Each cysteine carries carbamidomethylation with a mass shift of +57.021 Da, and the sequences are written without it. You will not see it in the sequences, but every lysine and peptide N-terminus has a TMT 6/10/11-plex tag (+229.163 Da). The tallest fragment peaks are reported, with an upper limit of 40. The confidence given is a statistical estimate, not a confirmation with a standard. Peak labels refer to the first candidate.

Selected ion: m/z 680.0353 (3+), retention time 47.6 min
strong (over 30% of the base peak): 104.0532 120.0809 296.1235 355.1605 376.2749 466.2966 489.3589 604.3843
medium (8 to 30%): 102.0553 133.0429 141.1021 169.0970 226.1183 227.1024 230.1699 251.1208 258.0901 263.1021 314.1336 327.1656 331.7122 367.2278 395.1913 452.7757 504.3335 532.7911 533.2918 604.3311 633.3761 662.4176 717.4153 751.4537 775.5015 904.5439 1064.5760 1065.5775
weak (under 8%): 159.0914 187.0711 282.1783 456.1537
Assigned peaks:
376.2749	y1 +K
504.3335	y2 +Q
633.3761	y3 +E
604.3311	b3 +TLC
717.4153	b4 +I
102.0553	imm(E)
120.0809	imm(F)
133.0429	imm(C(cam))
230.1699	intact tag
Top hit: TLCIPCFNAVEQK, very strong, 99%
Modified residues: only the fixed ones
Calculated monoisotopic mass: 2037.0793 Da
Intensity explained: 31%
Bonds covered: 5 of 12
Source protein: Formylmethanofuran dehydrogenase (DQK91_11175, A0A6P1ZH80)
Protein positions: 190-202
Probably mixed in: HVPVIECPESVPAGEMFDIK (4+), giving b2 466.2966, y2 489.3589, y3 604.3843, b4 662.4176, y4 751.4537, b5 775.5015, b6 904.5439, b7 1064.5760

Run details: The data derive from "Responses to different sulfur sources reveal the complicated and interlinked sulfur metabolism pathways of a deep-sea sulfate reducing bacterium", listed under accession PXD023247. Species of origin: Oceanidesulfovibrio marinus. The sample: run type: fraction series; strain: CS1; material: cells. Enzyme: trypsin. The instrument was Q Exactive Plus, and the fragmentation method was HCD.